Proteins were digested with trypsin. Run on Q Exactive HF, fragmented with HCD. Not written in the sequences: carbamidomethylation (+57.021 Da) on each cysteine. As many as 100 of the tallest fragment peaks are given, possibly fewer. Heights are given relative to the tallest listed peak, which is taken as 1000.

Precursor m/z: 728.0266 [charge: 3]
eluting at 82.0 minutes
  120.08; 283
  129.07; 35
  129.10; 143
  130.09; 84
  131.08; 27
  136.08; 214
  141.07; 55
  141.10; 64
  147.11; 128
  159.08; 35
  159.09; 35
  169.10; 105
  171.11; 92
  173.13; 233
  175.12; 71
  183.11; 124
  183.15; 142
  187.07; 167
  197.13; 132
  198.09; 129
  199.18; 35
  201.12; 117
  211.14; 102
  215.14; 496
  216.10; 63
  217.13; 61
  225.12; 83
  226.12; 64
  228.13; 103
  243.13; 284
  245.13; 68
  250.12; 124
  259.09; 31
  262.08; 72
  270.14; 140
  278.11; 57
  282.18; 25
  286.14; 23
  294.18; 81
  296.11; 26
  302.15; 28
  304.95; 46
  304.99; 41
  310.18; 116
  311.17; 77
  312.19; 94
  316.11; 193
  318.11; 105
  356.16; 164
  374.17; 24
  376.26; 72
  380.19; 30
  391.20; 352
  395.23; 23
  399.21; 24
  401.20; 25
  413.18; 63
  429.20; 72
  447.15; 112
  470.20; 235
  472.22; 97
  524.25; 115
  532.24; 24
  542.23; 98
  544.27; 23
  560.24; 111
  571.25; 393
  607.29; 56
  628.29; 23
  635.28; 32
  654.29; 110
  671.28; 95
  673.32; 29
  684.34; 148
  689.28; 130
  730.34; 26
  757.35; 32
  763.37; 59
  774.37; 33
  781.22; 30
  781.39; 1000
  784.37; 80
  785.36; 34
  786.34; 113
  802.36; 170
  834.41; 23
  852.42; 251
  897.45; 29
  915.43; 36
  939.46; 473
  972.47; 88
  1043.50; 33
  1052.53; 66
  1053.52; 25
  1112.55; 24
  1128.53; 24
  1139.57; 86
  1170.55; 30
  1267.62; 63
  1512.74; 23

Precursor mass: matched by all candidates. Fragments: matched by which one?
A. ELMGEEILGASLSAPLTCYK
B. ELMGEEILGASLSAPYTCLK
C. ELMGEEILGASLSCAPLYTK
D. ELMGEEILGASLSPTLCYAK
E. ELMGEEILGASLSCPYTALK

A
Totals of matched b and y ions: 19 for A, 16 for B, 13 for C, 13 for D and 13 for E.

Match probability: 0.99
Fragment assignments: GA internal at 129.07; y1-H2O+ at 129.10; y1-NH3+ at 130.09; AS-CO internal at 131.08; imm. Y at 136.08; AS-H2O internal at 141.07; AP-CO internal at 141.10; y1+ at 147.11; AS internal at 159.08; AP internal at 169.10; LG internal at 171.11; SL-CO internal at 173.13; SL-H2O internal at 183.11; PL-CO internal at 183.15; GE internal at 187.07; GAS-H2O internal at 198.09; SL internal at 201.12; PL internal at 211.14; a2+ at 215.14; GAS internal at 216.10; b2-H2O+ at 225.12; b2+ at 243.13; EE internal at 259.09; TC internal at 262.08; APL internal at 282.18; PLT-H2O internal at 294.18; LMG internal at 302.15; y2+ at 310.18; PLT internal at 312.19; GEE internal at 316.11; MGE internal at 318.11; b3-H2O+ at 356.16; b3+ at 374.17; y6++ at 391.20; b4-H2O+ at 413.18; GEEI internal at 429.20; MGEE internal at 447.15; y3+ at 470.20; a5+ at 532.24; b5-H2O+ at 542.23; b5+ at 560.24; y4+ at 571.25; PLTCY internal at 635.28; y5+ at 684.34; b6+ at 689.28; y6-H2O+ at 763.37; y6+ at 781.39; b7+ at 802.36; y7-H2O+ at 834.41; y7+ at 852.42; y8+ at 939.46; b9+ at 972.47; b10+ at 1043.50; y9+ at 1052.53; y10+ at 1139.57; y12+ at 1267.62